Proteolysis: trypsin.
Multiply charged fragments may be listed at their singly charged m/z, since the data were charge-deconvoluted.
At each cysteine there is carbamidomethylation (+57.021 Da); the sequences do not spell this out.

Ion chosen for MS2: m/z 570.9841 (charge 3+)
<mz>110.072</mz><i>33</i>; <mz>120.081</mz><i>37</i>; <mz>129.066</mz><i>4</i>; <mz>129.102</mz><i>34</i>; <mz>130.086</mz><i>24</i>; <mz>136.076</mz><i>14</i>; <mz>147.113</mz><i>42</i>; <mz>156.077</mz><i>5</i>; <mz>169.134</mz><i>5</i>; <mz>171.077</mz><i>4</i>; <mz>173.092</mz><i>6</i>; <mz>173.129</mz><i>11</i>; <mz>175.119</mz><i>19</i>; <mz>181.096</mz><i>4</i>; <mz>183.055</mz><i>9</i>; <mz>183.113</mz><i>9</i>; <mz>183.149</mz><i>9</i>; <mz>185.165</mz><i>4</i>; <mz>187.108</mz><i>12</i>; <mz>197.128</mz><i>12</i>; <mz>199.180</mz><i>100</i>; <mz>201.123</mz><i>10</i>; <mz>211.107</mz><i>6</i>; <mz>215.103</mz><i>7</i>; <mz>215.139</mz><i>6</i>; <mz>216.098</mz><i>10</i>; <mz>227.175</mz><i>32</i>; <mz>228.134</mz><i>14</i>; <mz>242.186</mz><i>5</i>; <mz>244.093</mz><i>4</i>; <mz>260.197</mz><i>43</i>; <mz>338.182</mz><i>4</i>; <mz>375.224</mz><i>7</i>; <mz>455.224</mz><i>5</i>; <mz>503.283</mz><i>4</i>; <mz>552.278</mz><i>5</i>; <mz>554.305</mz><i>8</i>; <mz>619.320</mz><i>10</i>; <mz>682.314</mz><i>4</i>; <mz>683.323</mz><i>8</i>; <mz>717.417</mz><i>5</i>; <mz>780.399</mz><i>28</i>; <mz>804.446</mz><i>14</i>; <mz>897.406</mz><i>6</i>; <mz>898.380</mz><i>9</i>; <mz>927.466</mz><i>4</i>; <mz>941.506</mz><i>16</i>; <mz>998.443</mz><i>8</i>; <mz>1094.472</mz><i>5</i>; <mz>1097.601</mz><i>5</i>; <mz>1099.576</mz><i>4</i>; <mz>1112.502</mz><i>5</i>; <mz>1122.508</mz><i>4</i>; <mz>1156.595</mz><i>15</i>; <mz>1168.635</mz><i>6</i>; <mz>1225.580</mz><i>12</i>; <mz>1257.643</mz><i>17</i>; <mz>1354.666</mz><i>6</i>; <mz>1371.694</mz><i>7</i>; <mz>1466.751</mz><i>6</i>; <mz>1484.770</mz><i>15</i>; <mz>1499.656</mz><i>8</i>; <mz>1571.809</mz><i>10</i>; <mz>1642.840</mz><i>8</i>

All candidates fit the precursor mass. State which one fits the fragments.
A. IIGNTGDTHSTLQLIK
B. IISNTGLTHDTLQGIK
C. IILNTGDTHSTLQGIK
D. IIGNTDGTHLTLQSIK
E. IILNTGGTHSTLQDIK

Answer: E
Matched b and y fragment ions: 5 for A, 4 for B, 8 for C, 5 for D and 13 for E.

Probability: 99%
Interpreted peaks: 110.072 = immonium H, 129.102 = y1-H2O, 130.086 = y1-NH3, 147.113 = y1, 197.128 = internal TL-H2O, 199.180 = a2, 215.139 = internal TL, 216.098 = internal NT, 227.175 = b2, 228.134 = internal LN, 242.186 = y2-H2O, 244.093 = internal QD, 260.197 = y2, 375.224 = y3, 503.283 = y4, 717.417 = y6, 804.446 = y7, 941.506 = y8, 1099.576 = y10, 1156.595 = y11, 1257.643 = y12, 1354.666 = y13-NH3, 1371.694 = y13, 1466.751 = y14-H2O, 1484.770 = y14